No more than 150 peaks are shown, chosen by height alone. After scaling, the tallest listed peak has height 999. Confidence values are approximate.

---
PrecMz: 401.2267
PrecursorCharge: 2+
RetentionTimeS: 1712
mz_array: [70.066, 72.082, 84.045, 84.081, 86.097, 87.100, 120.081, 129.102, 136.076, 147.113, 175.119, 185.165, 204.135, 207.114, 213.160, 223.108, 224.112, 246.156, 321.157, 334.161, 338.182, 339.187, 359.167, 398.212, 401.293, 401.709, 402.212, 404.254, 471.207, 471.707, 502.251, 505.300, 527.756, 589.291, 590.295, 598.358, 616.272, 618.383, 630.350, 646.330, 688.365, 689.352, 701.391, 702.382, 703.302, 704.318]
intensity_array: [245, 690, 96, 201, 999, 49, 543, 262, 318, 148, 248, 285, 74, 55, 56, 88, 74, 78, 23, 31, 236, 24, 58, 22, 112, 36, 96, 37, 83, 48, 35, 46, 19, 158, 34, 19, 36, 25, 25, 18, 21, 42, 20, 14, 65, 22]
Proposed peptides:
1. LVDEVAR | 0.90
Modified residues: none; Formula: C34H60N10O12; Error: -0.5 ppm; Share of listed intensity explained: 46%; Bond coverage: 4 of 6; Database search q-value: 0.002; Stretches of unproven order: D3-V5
Peak identities:
175.119,y1
246.156,y2
589.291,y5
688.365,y6
213.160,b2
185.165,a2
72.082,V immonium
84.045,E-H2O immonium
86.097,L/I immonium
87.100,L/I immonium isotope
590.295,y5 isotope

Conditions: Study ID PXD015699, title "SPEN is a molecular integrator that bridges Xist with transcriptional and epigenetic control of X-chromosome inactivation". Taxonomy: Mus musculus. Recorded for this sample: material: nuclear extract; extract: GFP-trap immunoprecipitate. The protease used was trypsin. For these measurements the instrument was Q Exactive HF-X and fragmentation was done by HCD.